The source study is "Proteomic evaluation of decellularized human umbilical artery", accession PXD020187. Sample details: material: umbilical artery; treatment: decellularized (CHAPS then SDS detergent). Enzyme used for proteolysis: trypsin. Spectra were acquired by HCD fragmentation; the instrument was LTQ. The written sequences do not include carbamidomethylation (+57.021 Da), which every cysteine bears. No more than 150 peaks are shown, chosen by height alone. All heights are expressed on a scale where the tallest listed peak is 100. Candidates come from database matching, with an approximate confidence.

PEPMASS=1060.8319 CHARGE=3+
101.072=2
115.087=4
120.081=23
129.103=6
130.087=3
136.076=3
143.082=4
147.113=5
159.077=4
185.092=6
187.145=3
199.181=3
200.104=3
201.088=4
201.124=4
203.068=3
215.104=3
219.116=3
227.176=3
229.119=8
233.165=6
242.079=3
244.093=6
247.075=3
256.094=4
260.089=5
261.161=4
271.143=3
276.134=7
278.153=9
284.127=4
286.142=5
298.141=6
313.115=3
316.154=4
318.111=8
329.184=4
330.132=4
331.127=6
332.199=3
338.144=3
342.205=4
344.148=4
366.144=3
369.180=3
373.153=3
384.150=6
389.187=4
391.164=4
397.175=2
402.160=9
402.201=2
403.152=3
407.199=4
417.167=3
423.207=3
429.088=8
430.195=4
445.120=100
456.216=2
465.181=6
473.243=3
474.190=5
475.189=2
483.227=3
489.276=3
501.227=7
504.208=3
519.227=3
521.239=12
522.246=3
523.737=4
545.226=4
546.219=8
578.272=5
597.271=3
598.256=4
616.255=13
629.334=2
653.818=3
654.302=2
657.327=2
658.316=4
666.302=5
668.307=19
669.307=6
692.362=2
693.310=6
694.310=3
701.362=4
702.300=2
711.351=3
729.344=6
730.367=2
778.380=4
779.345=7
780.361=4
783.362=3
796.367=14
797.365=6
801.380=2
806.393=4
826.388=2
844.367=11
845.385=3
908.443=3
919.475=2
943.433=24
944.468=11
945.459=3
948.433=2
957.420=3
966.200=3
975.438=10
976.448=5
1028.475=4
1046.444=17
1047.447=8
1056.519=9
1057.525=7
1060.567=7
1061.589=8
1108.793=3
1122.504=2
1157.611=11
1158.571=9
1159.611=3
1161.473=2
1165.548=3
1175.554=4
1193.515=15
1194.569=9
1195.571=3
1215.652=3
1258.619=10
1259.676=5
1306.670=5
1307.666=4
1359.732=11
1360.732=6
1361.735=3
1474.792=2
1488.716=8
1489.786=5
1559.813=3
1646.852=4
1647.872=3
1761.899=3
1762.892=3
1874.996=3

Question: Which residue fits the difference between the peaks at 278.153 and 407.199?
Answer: Spacing 129.046 -> glutamate (E), residue mass 129.043.

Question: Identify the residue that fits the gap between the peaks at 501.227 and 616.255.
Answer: With a residue mass of 115.027, aspartate (D) matches the gap of 115.028.

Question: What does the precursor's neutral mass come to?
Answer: Applying (m/z − 1.00728) × 3 yields 3179.474 Da.

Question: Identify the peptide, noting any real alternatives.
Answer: {"AAGSDVDIDMAFILDSAETTTLFQFNEMK": "firm"}

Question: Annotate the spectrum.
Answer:
| m/z | ion |
|---|---|
| 943.433 | y_7 |
| 120.081 | immonium F |
| 668.307 | y_5 |
| 1046.444 | b_11 |
| 1193.515 | b_12 |
| 796.367 | y_6 |
| 616.255 | b_7 |
| 521.239 | y_4 |
| 844.367 | b_9 |
| 1258.619 | y_10 |
| 278.153 | y_2 |
| 1056.519 | y_8 |
| 402.160 | b_5 |
| 1488.716 | y_12 |
| 318.111 | internal DMA |
| 229.119 | internal DI |
| 1047.447 | b_11 isotope |
| 1057.525 | y_8 isotope |
| 779.345 | y_6-NH3 |
| 276.134 | internal FQ |
| 501.227 | b_6 |
| 244.093 | internal NE |
| 233.165 | internal FI-CO |
| 729.344 | b_8 |
| 298.141 | internal LDS-H2O |
| 465.181 | internal DMAF |
| 331.127 | internal AGSD |
| 669.307 | y_5 isotope |
| 797.365 | y_6 isotope |
| 129.103 | y_1-H2O |
| 384.150 | b_5-H2O |
| 147.113 | y_1 |
| 260.089 | internal GSD |
| 407.199 | y_3 |
| 316.154 | internal LDS |
| 143.082 | b_2 |
| 261.161 | internal FI |
| 201.088 | internal AE |
| 598.256 | b_7-H2O |
| 344.148 | internal DID |
| 780.361 | y_13 2+ |
| 391.164 | internal FNE |
| 342.205 | internal ILD |
| 389.187 | y_3-H2O |
| 159.077 | internal SA |
| 201.124 | internal DI-CO |
| 330.132 | internal DVD |
| 115.087 | a_2 |
| 227.176 | internal IL |
| 247.075 | internal DM |
| 417.167 | internal SDVD |
| 957.420 | b_10-H2O |
| 483.227 | b_6-H2O |
| 522.246 | y_4 isotope |
| 403.152 | internal DSAE |
| 373.153 | internal FNE-H2O |
| 200.104 | b_3 |
| 199.181 | internal IL-CO |
| 219.116 | internal AF |
| 130.087 | y_1-NH3 |
| 332.199 | internal AFI |
| 473.243 | a_6 |
| 519.227 | internal QFNE |
| 203.068 | internal SD |
| 489.276 | internal FILD |
| 215.104 | internal DV |
| 423.207 | internal FQF |
| 504.208 | y_4-NH3 |
| 242.079 | internal GSD-H2O |
| 475.189 | internal DIDM |
| 101.072 | immonium Q |

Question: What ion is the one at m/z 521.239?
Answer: The m/z 521.239 peak is y_4, meaning the last 4 residues (NEMK), charge 1+.

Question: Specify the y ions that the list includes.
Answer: y1, y2, y3, y4, y5, y6, y7, y8, y10, y12 and y13.